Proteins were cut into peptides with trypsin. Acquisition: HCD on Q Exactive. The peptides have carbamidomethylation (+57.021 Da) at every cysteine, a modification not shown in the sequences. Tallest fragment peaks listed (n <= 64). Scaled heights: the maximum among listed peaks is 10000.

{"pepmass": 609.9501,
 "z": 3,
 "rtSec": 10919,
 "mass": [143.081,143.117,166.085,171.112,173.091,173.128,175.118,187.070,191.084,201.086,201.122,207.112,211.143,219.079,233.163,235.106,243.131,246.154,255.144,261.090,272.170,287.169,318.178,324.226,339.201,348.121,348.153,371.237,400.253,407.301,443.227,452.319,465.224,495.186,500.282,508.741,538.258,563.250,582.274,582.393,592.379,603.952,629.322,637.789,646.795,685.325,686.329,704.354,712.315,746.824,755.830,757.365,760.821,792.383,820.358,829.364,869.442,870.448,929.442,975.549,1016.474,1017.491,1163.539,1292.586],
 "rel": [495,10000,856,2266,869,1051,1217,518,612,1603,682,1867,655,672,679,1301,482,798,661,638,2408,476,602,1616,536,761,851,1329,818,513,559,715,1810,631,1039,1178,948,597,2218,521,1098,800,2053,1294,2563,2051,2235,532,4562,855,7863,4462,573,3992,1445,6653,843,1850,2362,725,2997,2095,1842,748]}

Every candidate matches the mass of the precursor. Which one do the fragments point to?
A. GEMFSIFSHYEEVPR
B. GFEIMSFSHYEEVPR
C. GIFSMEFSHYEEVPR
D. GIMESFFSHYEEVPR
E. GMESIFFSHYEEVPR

Best fit: C
Per candidate, the matched b and y ions number 13 for A, 12 for B, 19 for C, 14 for D and 12 for E.

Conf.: almost certain
Fragment annotation:
mz,ion
143.117,a2
755.830,y12++
829.364,y13++
712.315,y11++
792.383,y6
1016.474,y8
646.795,y10++
272.170,y2
929.442,y7
171.112,b2
582.274,y9++
629.322,y5
207.112,internal-FS-CO
1163.539,y9
465.224,y7++
820.358,y13-H2O++
371.237,y3
235.106,internal-FS
637.789,y10-H2O++
175.118,y1
508.741,y8++
500.282,y4
746.824,y12-H2O++
348.121,internal-SME
1292.586,y10
219.079,internal-SM
255.144,y2-NH3
261.090,internal-ME
495.186,internal-FSME
191.084,internal-SM-CO
318.178,b3